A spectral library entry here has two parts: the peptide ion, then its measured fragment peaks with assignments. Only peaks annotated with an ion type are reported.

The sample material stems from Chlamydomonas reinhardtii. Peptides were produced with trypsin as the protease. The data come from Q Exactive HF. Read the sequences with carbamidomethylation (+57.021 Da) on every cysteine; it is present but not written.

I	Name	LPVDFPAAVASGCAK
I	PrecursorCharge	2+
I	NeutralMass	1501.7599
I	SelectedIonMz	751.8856
#ProductMz  norm. int.  label
120.081  2  imm F
129.103  3  y1-H2O
183.149  5  a2
211.144  7  b2
425.241  5  b4
435.203  4  y4
522.238  5  y5
593.270  13  y6
692.336  7  y7
811.446  11  b8
834.416  11  y9
931.459  100  y10
1078.532  16  y11
$$$$
Est. probability: 99%

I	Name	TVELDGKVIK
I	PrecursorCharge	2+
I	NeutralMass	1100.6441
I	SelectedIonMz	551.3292
#ProductMz  norm. int.  label
129.102  9  y1-H2O
130.087  3  y1-NH3
147.113  3  y1
173.129  46  a2
183.113  2  b2-H2O
186.124  4  GK internal
201.123  13  b2
260.198  2  y2
301.151  5  DGK internal
330.164  6  b3
358.157  2  ELD internal
359.264  3  y3
400.219  8  DGKV internal
442.266  6  y8-H2O++
544.379  14  y5
659.406  16  y6
772.489  33  y7
901.538  100  y8
$$$$
Est. probability: 99%

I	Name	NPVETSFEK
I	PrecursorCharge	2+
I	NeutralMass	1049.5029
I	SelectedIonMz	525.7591
#ProductMz  norm. int.  label
120.081  5  imm F
129.103  9  y1-H2O
130.087  5  y1-NH3
147.113  7  y1
195.077  5  b2-NH3
258.146  7  y2-H2O
276.158  8  y2
294.144  12  b3-NH3
311.172  6  b3
336.157  10  TSF internal
423.227  16  y3
468.738  7  y8++
510.257  43  y4
611.305  59  y5
722.335  65  y6-H2O
740.345  100  y6
839.419  68  y7
$$$$
Est. probability: 99%

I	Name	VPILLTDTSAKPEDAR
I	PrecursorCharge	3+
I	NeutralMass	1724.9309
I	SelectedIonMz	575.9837
#ProductMz  norm. int.  label
169.133  6  a2
175.119  15  y1
183.149  20  PI-CO internal
197.130  9  b2
211.145  13  PI internal
227.176  9  IL internal
246.157  44  y2
324.228  10  PIL internal
344.163  3  y3-NH3
536.751  7  y10-NH3++
545.258  6  y10++
587.276  100  y5
595.790  12  y11++
652.331  21  y12++
708.871  12  y13++
715.375  22  y6
786.401  16  y7
873.437  48  y8
974.488  79  y9
1190.556  61  y11
$$$$
Est. probability: 99%